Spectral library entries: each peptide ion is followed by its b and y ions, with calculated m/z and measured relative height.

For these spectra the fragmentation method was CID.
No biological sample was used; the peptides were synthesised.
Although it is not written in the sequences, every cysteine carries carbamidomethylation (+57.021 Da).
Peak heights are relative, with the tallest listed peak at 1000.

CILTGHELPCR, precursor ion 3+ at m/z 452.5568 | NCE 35
274.122 | 150 [b2]
341.671 | 50 [b6++]
387.206 | 40 [b3]
406.198 | 140 [y6++]
432.202 | 180 [y3]
434.708 | 150 [y7++]
462.734 | 20 [b8++]
485.232 | 260 [y8++]
488.254 | 20 [b4]
541.774 | 1000 [y9++]
545.286 | 70 [y4]
598.316 | 40 [y10++]
674.329 | 60 [y5]
811.388 | 10 [y6]

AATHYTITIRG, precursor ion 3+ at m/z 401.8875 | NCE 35
143.081 | 50 [b2]
223.640 | 210 [y4++]
232.140 | 30 [y2]
280.182 | 90 [y5++]
323.153 | 70 [b6++]
345.224 | 220 [y3]
379.695 | 220 [b7++]
381.188 | 60 [b4]
412.237 | 20 [y7++]
430.219 | 60 [b8++]
446.272 | 1000 [y4]
480.767 | 20 [y8++]
531.291 | 590 [y9++]
544.251 | 10 [b5]
559.356 | 120 [y5]
566.809 | 150 [y10++]
645.299 | 160 [b6]
758.383 | 60 [b7]
823.467 | 10 [y7]

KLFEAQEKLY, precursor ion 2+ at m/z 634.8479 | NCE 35
242.186 | 20 [b2]
295.165 | 100 [y2]
389.255 | 30 [b3]
423.260 | 60 [y3]
487.769 | 40 [b8++]
518.297 | 60 [b4]
544.311 | 1000 [b9++]
552.303 | 50 [y4]
570.800 | 30 [y9++]
589.334 | 60 [b5]
680.361 | 30 [y5]
717.393 | 80 [b6]
751.398 | 90 [y6]
846.436 | 250 [b7]
880.441 | 50 [y7]
974.531 | 350 [b8]
1027.510 | 160 [y8]
1087.615 | 20 [b9]
1140.594 | 120 [y9]

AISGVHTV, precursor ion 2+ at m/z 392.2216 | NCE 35
185.128 | 280 [b2]
272.160 | 40 [b3]
300.161 | 30 [y6++]
333.682 | 10 [b7++]
356.193 | 40 [y3]
428.250 | 30 [b5]
455.261 | 20 [y4]
512.283 | 70 [y5]
599.315 | 1000 [y6]

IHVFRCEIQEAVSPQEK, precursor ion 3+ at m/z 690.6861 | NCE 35
251.150 | 140 [b2]
276.155 | 30 [y2]
350.219 | 80 [b3]
404.214 | 20 [y3]
471.734 | 80 [b7++]
497.287 | 10 [b4]
501.267 | 230 [y4]
508.256 | 40 [y9++]
528.276 | 140 [b8++]
564.798 | 20 [y10++]
588.299 | 400 [y5]
592.306 | 210 [b9++]
653.388 | 250 [b5]
656.827 | 500 [b10++]
741.880 | 190 [b12++]
758.404 | 170 [y7]
785.396 | 130 [b13++]
787.386 | 30 [y13++]
860.920 | 320 [y14++]
887.447 | 180 [y8]
897.951 | 30 [b15++]
910.454 | 1000 [y15++]
942.461 | 50 [b7]
962.473 | 40 [b16++]
978.983 | 20 [y16++]
1015.505 | 90 [y9]
1055.546 | 110 [b8]
1128.589 | 20 [y10]
1183.604 | 10 [b9]

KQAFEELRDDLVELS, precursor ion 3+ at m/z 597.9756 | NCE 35
219.134 | 20 [y2]
348.177 | 20 [y3]
673.341 | 50 [b11++]
722.875 | 290 [b12++]
787.396 | 1000 [b13++]
843.938 | 380 [b14++]

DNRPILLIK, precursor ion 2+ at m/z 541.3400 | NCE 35
242.119 | 10 [b4++]
260.197 | 60 [y2]
373.281 | 30 [y3]
386.178 | 30 [b3]
411.745 | 70 [b7++]
426.805 | 10 [y7++]
468.287 | 20 [b8++]
483.827 | 1000 [y8++]
486.365 | 10 [y4]
596.315 | 20 [b5]
696.502 | 40 [y6]
709.399 | 70 [b6]
822.483 | 230 [b7]
935.567 | 170 [b8]

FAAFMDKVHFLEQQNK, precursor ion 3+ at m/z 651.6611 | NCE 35
219.113 | 100 [b2]
261.156 | 20 [y2]
290.150 | 80 [b3]
389.214 | 10 [y3]
437.218 | 20 [b4]
453.738 | 30 [y7++]
517.273 | 50 [y4]
522.267 | 90 [y8++]
524.258 | 130 [b9++]
568.259 | 30 [b5]
571.801 | 30 [y9++]
597.792 | 120 [b10++]
635.849 | 140 [y10++]
646.315 | 40 [y5]
683.286 | 30 [b6]
693.362 | 160 [y11++]
718.855 | 30 [b12++]
759.400 | 560 [y6]
782.884 | 40 [b13++]
811.381 | 20 [b7]
832.417 | 530 [y13++]
846.914 | 70 [b14++]
867.935 | 1000 [y14++]
903.935 | 180 [b15++]
906.468 | 130 [y7]
910.449 | 40 [b8]
1043.527 | 30 [y8]
1047.508 | 20 [b9]

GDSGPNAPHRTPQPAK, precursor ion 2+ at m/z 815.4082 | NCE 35
315.203 | 70 [y3]
540.314 | 50 [y5]
599.242 | 40 [b7]
641.362 | 20 [y6]
657.357 | 50 [y12++]
658.311 | 50 [b13++]
685.868 | 30 [y13++]
706.837 | 40 [b14++]
729.384 | 1000 [y14++]
742.355 | 150 [b15++]
797.463 | 110 [y7]
833.354 | 20 [b9]
934.522 | 10 [y8]
989.455 | 40 [b10]
1031.574 | 190 [y9]
1090.502 | 70 [b11]
1102.612 | 30 [y10]
1315.614 | 180 [b13]

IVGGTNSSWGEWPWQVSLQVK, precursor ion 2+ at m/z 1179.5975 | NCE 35
374.240 | 20 [y3]
487.324 | 30 [y4]
574.356 | 170 [y5]
629.325 | 10 [b7]
673.424 | 90 [y6]
801.483 | 80 [y7]
902.437 | 50 [b9]
959.458 | 20 [b10]
987.562 | 30 [y8]
1016.500 | 10 [y17++]
1045.010 | 50 [y18++]
1073.521 | 220 [y19++]
1084.615 | 1000 [y9]
1088.501 | 120 [b11]
1123.055 | 20 [y20++]
1270.694 | 460 [y10]
1274.580 | 220 [b12]
1371.633 | 10 [b13]
1399.737 | 80 [y11]
1456.758 | 390 [y12]
1557.712 | 50 [b14]
1642.838 | 120 [y13]
1685.771 | 50 [b15]
1729.870 | 80 [y14]
1784.839 | 130 [b16]
1816.902 | 40 [y15]
1871.871 | 20 [b17]
1930.945 | 20 [y16]
1984.955 | 40 [b18]